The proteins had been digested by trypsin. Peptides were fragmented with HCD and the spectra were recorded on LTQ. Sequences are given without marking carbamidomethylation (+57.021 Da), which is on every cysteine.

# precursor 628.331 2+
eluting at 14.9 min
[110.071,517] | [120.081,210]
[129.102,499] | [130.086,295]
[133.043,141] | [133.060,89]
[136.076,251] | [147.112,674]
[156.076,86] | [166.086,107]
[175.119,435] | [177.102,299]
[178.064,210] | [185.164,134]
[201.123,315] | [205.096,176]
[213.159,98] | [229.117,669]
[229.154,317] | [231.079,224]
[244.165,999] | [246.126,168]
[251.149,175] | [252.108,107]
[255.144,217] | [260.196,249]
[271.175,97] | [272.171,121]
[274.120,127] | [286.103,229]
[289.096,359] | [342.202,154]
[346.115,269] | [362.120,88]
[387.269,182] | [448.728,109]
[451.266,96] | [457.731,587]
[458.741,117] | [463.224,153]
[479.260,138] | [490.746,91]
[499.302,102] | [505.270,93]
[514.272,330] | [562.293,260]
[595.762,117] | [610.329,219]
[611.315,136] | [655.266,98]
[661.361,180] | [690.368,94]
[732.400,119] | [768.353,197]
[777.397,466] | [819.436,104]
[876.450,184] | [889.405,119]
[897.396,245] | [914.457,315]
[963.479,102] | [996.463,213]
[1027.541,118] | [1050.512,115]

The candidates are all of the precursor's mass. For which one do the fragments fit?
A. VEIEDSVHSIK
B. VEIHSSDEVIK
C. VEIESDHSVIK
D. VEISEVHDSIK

B (VEIHSSDEVIK). In terms of matched b and y ions, the counts are 9 for A, 14 for B, 10 for C and 9 for D.

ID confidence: very strong
Annotated peaks: {"immonium H": 110.071, "y1-H2O": 129.102, "y1-NH3": 130.086, "y1": 147.112, "a2": 201.123, "b2": 229.117, "y2": 260.196, "b3": 342.202, "y8-H2O 2+": 448.728, "a4": 451.266, "y8 2+": 457.731, "b4": 479.260, "y9-H2O 2+": 505.270, "y9 2+": 514.272, "y6": 690.368, "b7": 768.353, "y7": 777.397, "b8": 897.396, "y8": 914.457, "b9": 996.463, "y9": 1027.541}